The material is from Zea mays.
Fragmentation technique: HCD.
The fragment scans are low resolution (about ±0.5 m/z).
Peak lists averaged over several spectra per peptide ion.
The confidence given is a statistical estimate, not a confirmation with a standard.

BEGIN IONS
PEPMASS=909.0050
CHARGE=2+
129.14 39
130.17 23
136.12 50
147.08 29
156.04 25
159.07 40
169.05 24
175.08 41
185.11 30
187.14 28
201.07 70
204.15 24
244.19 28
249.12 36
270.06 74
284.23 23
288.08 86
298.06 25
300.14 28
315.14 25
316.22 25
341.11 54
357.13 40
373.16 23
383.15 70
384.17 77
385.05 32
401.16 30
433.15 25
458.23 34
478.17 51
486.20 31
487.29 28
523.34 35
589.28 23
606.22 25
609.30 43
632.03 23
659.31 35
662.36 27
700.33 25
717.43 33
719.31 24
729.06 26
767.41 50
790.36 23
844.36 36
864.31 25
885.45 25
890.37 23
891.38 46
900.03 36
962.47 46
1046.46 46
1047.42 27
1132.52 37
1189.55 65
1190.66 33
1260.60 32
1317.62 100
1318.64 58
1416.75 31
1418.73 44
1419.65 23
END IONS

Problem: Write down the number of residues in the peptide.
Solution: 19 amino acid residues.

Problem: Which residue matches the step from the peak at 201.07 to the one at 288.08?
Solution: The residue matching the gap of 87.01 is serine (S), residue mass 87.03.

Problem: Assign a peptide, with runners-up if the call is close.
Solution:
1. SLSLVGAGGIATAIQHHGK (high)

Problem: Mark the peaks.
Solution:
147.08,y1
201.07,b2
204.15,y2
270.06,b3-H2O
288.08,b3
341.11,y3
373.16,a4
383.15,b4-H2O
401.16,b4
478.17,y4
589.28,y5-NH3
606.22,y5
659.31,y14^2+
719.31,y6
790.36,y7
891.38,y8
900.03,p-H2O^2+
962.47,y9
1132.52,y11
1189.55,y12
1190.66,y12 isotope
1260.60,y13
1317.62,y14
1318.64,y14 isotope
1416.75,y15

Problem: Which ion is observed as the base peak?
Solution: The identity of the m/z 1317.62 peak is y14: the last 14 residues (GAGGIATAIQHHGK), charge 1+.